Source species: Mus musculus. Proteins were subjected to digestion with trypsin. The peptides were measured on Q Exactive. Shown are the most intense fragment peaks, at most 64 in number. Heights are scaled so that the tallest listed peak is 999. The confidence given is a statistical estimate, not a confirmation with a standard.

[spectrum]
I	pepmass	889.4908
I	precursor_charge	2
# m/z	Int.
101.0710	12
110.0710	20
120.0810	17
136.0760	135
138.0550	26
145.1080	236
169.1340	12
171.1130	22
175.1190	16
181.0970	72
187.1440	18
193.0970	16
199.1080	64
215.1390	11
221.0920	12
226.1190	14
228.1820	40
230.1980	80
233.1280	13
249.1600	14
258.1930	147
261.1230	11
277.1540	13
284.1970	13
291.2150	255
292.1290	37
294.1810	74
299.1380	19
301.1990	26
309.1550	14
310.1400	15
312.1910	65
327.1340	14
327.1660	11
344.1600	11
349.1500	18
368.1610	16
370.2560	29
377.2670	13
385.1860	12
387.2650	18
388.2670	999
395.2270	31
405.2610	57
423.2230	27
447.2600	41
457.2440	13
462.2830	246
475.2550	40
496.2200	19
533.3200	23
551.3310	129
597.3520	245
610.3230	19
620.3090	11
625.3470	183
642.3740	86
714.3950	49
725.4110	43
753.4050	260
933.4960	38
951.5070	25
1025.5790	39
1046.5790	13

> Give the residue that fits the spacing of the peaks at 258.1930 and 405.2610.
Observed difference: 147.0680. Matching residue: phenylalanine (F). Residue mass: 147.0684.

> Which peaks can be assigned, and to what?
- 291.2150: y1 +K(itraq4)
- 388.2670: y2 +P
- 551.3310: y3 +Y
- 714.3950: y4 +Y
- 1025.5790: y7 +PTI
- 258.1930: b1 +(itraq4)-L
- 405.2610: b2 +F
- 462.2830: b3 +G
- 625.3470: b4 +Y
- 753.4050: b5 +Q
- 951.5070: b7 +PT
- 370.2560: y2-H2O
- 533.3200: y3-H2O
- 933.4960: b7-H2O
- 1046.5790: b8-H2O
- 230.1980: a1
- 377.2670: a2
- 597.3520: a4
- 725.4110: a5
- 171.1130: int. PT-CO
- 181.0970: int. PT-H2O
- 187.1440: int. TI-CO
- 193.0970: int. GY-CO
- 199.1080: int. PT
- 215.1390: int. TI
- 221.0920: int. GY
- 226.1190: int. QP
- 233.1280: int. YP-CO
- 249.1600: int. IY-CO
- 261.1230: int. YP
- 277.1540: int. IY
- 292.1290: int. YQ
- 294.1810: int. PTI-H2O
- 299.1380: int. YY-CO
- 309.1550: int. QPT-H2O
- 312.1910: int. PTI
- 327.1340: int. YY
- 327.1660: int. QPT
- 349.1500: int. GYQ
- 368.1610: int. FGY
- 475.2550: int. PTIY
- 496.2200: int. FGYQ
- 101.0710: imm Q
- 120.0810: imm F
- 136.0760: imm Y
- 145.1080: whole tag

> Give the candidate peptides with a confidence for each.
- (itraq4)-LFGYQPTIYYPK(itraq4) (confidence 0.99)

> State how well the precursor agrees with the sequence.
Calculated m/z 889.4920 implies an error of -1.3 ppm.

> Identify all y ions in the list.
y1, y2, y3, y4 and y7.

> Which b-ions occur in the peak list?
b1, b2, b3, b4, b5 and b7.